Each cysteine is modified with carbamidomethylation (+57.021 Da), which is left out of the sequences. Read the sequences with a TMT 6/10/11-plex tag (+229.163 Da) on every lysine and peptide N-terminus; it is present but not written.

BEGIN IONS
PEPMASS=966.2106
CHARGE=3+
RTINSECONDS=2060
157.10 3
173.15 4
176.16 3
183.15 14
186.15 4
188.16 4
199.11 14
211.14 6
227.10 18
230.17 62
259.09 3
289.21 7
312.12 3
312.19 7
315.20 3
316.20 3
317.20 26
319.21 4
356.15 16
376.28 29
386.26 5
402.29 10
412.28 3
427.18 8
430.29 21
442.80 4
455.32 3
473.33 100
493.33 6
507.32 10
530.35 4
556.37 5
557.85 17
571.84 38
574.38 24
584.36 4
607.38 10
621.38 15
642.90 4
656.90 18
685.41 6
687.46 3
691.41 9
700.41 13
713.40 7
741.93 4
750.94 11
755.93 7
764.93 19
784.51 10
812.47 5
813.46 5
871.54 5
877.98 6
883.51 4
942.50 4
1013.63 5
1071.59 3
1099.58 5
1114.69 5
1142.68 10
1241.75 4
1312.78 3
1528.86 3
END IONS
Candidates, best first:
  SLPKEEVASEPEEAASPITPK (0.99)
PTMs: only the fixed ones
Elemental formula: C120[13C]12H217N26[15N]3O42
Matched intensity: 85%
Backbone bonds with an ion: 18 of 20
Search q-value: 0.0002
Observed mass: 2895.610 Da
Fragment annotation: 473.33 = y2; 230.17 = tag ion; 571.84 = b6^2; 376.28 = y1; 317.20 = b1; 574.38 = y3; 430.29 = b2; 764.93 = b10^2; 656.90 = b8^2; 227.10 = int. EP; 356.15 = int. EPE; 621.38 = b7^2; 183.15 = int. LP-CO; 199.11 = int. TP; 700.41 = b9^2; 507.32 = b5^2; 1142.68 = b6; 402.29 = a2; 784.51 = y5; 691.41 = b9-H2O^2; 427.18 = int. PEEA; 289.21 = a1; 713.40 = int. PKEE; 755.93 = b10-H2O^2; 312.19 = int. PIT; 211.14 = int. LP; 877.98 = b12^2; 813.46 = b11^2; 812.47 = int. PKEEV; 1013.63 = b5; 871.54 = y6; 556.37 = y3-H2O; 1114.69 = a6; 1241.75 = b7; 442.80 = b4^2; 883.51 = int. PKEEVA; 584.36 = int. PKE; 942.50 = b13^2; 1312.78 = b8; 455.32 = y2-H2O; 259.09 = int. EE; 1528.86 = b10; 687.46 = y4; 412.28 = b2-H2O

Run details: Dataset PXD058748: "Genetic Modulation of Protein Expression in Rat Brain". Source organism: Rattus norvegicus. Whole brain lysed in urea, Lys-C and trypsin digestion, 11-plex or 16-plex TMT labelling, offline basic reversed-phase fractionation, acidic LC-MS/MS on Orbitrap Fusion. Conditions of this sample: material: whole brain. For digestion, trypsin was used. Note that the data were acquired on Orbitrap Fusion with HCD fragmentation.